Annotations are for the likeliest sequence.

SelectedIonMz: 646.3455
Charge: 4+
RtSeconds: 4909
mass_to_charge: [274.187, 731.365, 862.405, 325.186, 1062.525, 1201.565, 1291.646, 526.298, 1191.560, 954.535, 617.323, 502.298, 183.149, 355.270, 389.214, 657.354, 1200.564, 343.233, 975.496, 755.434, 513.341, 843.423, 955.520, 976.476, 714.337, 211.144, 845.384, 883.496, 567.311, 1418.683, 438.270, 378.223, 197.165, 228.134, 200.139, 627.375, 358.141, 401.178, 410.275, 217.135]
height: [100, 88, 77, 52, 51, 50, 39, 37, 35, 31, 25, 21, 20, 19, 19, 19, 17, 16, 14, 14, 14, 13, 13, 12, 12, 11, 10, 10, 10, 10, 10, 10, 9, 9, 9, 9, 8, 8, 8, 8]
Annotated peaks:
| m/z | ion |
|---|---|
| 274.187 | y2 |
| 389.214 | y3 |
| 502.298 | y4 |
| 617.323 | y5 |
| 731.365 | y6 |
| 862.405 | y7 |
| 975.496 | y8 |
| 1062.525 | y9 |
| 1191.560 | y10 |
| 1418.683 | y12 |
| 355.270 | b3 |
| 513.341 | b5 |
| 627.375 | b6 |
| 755.434 | b7 |
| 378.223 | b7++ |
| 883.496 | b8 |
| 954.535 | b9 |
| 526.298 | b10++ |
| 714.337 | y6-NH3 |
| 845.384 | y7-NH3 |
| 183.149 | int. PL-CO |
| 200.139 | int. LN-CO |
| 211.144 | int. PL |
| 228.134 | int. LN |
| 325.186 | int. PLN |
| 401.178 | int. SANQ |
| 438.270 | int. PLNI |
| 567.311 | int. PLNIE |
Ranking:
#1 KILSANQQAPLNIESLMNDIDVR | confident
PTMs: none
Elemental formula: C110H188N32O37S
Calculated mass: 2581.3534 Da
Intensity explained: 78%
Bonds covered: 17 of 22
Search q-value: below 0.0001
Protein match: Heat shock protein Hsp88 (SMACR_01721, A0A8S8ZYJ1)
Species: Sordaria macrospora
Order not fixed by the main ion series: K1-L3, S4-A5, N12-I13, V22-R23

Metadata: The sample was obtained from Sordaria macrospora. Experimental condition: strain: R19027 (wild type); genotype: wild type; genome: PRJNA391581; material: mycelium; time: 7 days; medium: BMM liquid medium; method: trypsin digestion, pH 8. The proteins underwent trypsin digestion.